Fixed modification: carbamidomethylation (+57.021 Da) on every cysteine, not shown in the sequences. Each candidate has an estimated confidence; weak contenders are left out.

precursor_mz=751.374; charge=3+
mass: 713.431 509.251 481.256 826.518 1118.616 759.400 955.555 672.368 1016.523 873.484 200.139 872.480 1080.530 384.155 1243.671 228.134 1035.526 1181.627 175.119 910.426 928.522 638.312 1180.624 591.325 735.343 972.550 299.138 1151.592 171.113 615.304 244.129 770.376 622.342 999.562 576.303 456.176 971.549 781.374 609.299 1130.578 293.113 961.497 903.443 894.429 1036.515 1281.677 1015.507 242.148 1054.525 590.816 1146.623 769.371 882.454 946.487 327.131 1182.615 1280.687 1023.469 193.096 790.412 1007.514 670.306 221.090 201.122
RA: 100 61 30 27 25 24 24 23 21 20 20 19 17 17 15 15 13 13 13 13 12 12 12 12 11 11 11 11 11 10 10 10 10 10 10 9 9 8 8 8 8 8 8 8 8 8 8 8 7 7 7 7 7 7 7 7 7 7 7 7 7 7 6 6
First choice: W[Dioxidation]RYPSLSLHGIEGAFSGSGAK - 0.35
Explained peaks: 910.43 [y10], 1080.53 [y12], 609.30 [y13^2], 1035.53 [b8], 615.30 [b10^2], 200.14 [y2-18], 201.12 [y2-17]

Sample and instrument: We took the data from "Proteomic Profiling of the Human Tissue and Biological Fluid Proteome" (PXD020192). Sample organism: Homo sapiens. Conditions of this sample: material: frontal cortex; clinical group: normal. The protease used was trypsin. Spectra from Q Exactive HF, fragmentation method HCD.